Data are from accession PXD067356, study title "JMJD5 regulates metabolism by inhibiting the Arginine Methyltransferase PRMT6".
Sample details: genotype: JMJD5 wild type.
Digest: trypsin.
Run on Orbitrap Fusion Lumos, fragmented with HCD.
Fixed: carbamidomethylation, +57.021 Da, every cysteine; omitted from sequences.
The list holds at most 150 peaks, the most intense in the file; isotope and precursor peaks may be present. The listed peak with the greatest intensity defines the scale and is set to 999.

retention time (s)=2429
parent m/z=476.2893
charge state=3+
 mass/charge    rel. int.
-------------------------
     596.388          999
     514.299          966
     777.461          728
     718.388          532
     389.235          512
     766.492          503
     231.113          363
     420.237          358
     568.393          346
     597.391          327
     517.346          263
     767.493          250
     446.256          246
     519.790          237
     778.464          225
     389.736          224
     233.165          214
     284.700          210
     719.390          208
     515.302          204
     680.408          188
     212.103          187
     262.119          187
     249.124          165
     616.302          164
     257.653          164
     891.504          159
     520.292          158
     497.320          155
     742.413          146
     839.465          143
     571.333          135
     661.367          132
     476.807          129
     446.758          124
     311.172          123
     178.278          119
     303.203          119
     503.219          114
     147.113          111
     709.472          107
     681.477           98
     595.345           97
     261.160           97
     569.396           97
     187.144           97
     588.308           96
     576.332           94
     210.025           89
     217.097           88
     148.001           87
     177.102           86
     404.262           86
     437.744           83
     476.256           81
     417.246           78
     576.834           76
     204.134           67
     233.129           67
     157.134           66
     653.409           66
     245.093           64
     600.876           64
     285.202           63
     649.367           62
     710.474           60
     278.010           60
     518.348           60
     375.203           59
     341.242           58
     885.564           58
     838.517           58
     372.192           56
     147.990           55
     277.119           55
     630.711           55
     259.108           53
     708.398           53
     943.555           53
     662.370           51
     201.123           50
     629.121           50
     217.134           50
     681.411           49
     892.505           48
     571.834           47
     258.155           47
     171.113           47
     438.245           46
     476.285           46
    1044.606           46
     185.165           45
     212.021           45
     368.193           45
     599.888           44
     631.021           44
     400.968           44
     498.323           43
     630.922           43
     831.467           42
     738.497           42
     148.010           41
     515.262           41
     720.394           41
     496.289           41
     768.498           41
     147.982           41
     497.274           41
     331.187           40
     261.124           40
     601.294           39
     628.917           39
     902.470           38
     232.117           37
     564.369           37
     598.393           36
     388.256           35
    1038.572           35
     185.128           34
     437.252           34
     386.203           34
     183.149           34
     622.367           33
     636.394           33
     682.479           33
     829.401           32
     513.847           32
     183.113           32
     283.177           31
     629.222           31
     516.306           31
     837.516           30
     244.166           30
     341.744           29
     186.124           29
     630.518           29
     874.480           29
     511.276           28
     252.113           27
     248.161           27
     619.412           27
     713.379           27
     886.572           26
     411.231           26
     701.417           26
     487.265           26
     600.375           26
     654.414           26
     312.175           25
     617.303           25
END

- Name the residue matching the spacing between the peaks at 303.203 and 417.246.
  The two peaks differ by 114.043; this matches asparagine (N), residue mass 114.043.

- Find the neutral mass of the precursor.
  The expression (m/z − 1.00728) × 3 evaluates to 1425.846 Da.

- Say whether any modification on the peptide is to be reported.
  Modifications to report: none.

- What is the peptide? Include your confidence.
  AIRVGVIGFPNVGK
Est. probability: 0.99

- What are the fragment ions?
  147.11 [y(1)], 204.13 [y(2)], 303.20 [y(3)], 417.25 [y(4)], 514.30 [y(5)], 257.65 [y(5)++], 661.37 [y(6)], 331.19 [y(6)++], 718.39 [y(7)], 831.47 [y(8)], 185.13 [b(2)], 497.32 [b(5)], 596.39 [b(6)], 709.47 [b(7)], 766.49 [b(8)], 186.12 [y(2)-H2O], 497.27 [y(5)-NH3], 157.13 [a(2)], 568.39 [a(6)], 681.48 [a(7)], 738.50 [a(8)], 311.17 [internal PNV], 368.19 [internal PNVG], 258.16 [y(5)++ iso1], 312.18 [internal PNV iso1], 498.32 [b(5) iso1], 515.30 [y(5) iso1], 516.31 [y(5) iso2], 569.40 [a(6) iso1], 597.39 [b(6) iso1], 598.39 [b(6) iso2], 662.37 [y(6) iso1], 682.48 [a(7) iso1], 710.47 [b(7) iso1], 719.39 [y(7) iso1], 720.39 [y(7) iso2], 767.49 [b(8) iso1], 768.50 [b(8) iso2]

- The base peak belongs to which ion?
  The peak at m/z 596.388 belongs to b(6), i.e. the first 6 residues (AIRVGV), charge 1+.

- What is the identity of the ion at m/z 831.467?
  The peak at m/z 831.467 is assigned to y(8), which represents the last 8 residues (IGFPNVGK), charge 1+.

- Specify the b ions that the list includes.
  b2, b5, b6, b7 and b8.

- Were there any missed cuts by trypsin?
  Missed after R3; count 1.